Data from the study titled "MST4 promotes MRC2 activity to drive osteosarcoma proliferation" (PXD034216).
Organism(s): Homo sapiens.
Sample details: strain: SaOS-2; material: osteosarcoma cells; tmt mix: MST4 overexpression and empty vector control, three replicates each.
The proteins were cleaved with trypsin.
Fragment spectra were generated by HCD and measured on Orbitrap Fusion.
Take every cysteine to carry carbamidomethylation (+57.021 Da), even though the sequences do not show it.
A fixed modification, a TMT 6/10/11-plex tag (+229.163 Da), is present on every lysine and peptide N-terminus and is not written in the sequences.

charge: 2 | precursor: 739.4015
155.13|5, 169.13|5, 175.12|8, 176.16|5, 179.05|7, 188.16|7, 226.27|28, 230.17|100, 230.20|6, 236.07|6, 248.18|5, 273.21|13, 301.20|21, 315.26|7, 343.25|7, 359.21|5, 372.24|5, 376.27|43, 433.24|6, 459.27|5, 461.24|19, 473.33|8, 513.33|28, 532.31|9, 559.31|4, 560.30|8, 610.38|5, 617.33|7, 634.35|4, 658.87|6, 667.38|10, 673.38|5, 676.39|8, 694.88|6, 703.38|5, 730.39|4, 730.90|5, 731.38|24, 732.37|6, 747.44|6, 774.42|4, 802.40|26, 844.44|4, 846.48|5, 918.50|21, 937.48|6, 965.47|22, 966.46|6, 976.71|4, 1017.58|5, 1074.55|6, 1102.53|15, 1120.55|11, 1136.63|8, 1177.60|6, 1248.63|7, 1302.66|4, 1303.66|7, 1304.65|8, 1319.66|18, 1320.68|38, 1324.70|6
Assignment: ACVGNAYHK
Probability correct: 99%
Other candidates: -
Molecular formula: C59[13C]8H106N16[15N]2O17S | Theoretical neutral mass: 1476.7913 Da | Precursor mass error: -1.9 ppm | Matched intensity: 58% | Backbone bonds with an ion: 8 of 8 | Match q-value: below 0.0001 | From protein: Nuclear pore complex protein Nup50 (NUP50, Q9UKX7) | Species: Homo sapiens | Measured neutral mass: 1476.788 Da | Order taken from the database: none
Annotated peaks: [(376.27, "y1"), (513.33, "y2"), (676.39, "y3"), (747.44, "y4"), (918.50, "y6"), (1017.58, "y7"), (1177.60, "y8"), (301.20, "b1"), (461.24, "b2"), (560.30, "b3"), (617.33, "b4"), (731.38, "b5"), (802.40, "b6"), (965.47, "b7"), (1102.53, "b8"), (844.44, "y5-NH3"), (273.21, "a1"), (433.24, "a2"), (532.31, "a3"), (703.38, "a5"), (937.48, "a7"), (730.39, "precursor-H2O^2+"), (730.90, "precursor-NH3^2+"), (230.17, "tag ion")]